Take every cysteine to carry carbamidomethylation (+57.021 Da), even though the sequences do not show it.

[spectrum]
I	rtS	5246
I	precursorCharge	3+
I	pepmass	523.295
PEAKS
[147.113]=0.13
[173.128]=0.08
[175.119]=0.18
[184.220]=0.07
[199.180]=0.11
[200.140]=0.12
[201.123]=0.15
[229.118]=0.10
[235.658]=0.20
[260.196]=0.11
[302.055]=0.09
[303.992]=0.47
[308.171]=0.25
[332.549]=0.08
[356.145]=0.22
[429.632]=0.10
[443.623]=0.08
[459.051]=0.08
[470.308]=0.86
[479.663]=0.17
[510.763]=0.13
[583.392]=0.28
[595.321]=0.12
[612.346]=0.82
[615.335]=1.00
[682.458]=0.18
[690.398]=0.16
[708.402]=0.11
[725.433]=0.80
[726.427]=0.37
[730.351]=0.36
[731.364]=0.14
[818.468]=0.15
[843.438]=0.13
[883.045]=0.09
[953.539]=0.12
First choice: NLRIDILDPEELK (almost certain)
Mods: none
Order not fixed by the main ion series: N1-D5, P9-E11
Fragment assignments: 147.11: y1, 200.14: a2, 201.12: int ID-CO, 229.12: int ID, 260.20: y2, 308.17: y5++, 356.15: int PEE, 595.32: b5-NH3, 612.35: b5, 615.34: y5, 708.40: b6-NH3, 725.43: b6, 730.35: y6, 843.44: y7, 953.54: b8

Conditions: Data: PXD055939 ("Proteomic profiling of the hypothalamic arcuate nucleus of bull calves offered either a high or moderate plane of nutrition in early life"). Sample from Bos taurus. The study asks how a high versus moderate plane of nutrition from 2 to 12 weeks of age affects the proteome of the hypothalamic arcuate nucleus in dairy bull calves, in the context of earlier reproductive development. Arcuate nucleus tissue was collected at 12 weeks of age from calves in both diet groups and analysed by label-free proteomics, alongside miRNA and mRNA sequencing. Sample conditions: material: hypothalamic arcuate nucleus. Digested with trypsin. Instrument: Q Exactive HF, HCD.